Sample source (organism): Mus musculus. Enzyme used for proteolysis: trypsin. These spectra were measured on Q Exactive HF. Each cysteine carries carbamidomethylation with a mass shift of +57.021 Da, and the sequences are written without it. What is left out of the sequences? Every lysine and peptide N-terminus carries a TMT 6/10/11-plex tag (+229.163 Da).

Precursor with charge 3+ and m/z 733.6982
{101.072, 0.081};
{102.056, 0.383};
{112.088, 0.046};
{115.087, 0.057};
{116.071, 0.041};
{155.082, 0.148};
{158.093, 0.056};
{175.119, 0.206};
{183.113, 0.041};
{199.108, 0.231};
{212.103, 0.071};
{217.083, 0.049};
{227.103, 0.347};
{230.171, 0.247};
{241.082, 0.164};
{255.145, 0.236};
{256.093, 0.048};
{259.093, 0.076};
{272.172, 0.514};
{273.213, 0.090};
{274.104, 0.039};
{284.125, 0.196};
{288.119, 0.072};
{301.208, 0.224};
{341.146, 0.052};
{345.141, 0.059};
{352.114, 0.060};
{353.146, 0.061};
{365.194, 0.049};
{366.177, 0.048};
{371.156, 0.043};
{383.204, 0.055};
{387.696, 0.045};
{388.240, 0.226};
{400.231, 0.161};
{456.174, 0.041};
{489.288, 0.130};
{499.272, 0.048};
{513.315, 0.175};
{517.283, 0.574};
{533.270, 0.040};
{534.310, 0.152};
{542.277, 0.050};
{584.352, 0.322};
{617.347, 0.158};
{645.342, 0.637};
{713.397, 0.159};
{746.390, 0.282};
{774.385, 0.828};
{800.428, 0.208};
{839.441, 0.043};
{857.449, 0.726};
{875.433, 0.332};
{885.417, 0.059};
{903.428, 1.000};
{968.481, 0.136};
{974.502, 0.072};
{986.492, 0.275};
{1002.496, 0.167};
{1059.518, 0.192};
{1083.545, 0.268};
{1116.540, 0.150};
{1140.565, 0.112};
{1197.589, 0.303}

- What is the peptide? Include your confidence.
  * ASEQEEVGGPEGSEALQPR [very high, 99%]

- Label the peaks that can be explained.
  imm. Q 101.072
imm. E 102.056
imm. R-NH3 112.088
internal GP 155.082
y1-NH3 158.093
y1 175.119
internal PE-CO 199.108
internal GGP 212.103
internal SE 217.083
internal PE 227.103
intact tag 230.171
internal EE-H2O 241.082
y2-NH3 255.145
internal EGS-H2O 256.093
internal EE 259.093
y2 272.172
a1 273.213
internal EGS 274.104
internal GPE 284.125
internal SEA 288.119
b1 301.208
internal GGPE 341.146
internal SEQ 345.141
internal PEGS 371.156
y3-NH3 383.204
b2 388.240
y3 400.231
a3 489.288
b3-H2O 499.272
y4 513.315
b3 517.283
y10-H2O 2+ 533.270
y10 2+ 542.277
y5 584.352
a4 617.347
b4 645.342
y6 713.397
a5 746.390
b5 774.385
y7 800.428
y8-H2O 839.441
y8 857.449
a6 875.433
b6-H2O 885.417
b6 903.428
y9-H2O 968.481
a7 974.502
y9 986.492
b7 1002.496
b8 1059.518
y10 1083.545
b9 1116.540
y11 1140.565
y12 1197.589

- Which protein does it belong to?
  Nucleolar protein 3 (Nol3, Q9D1X0), residues 130 to 148.

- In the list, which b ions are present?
  b1, b2, b3, b4, b5, b6, b7, b8 and b9.

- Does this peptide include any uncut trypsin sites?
  None present.

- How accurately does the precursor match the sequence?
  Theory gives m/z 733.6957; the error is then +3.3 ppm.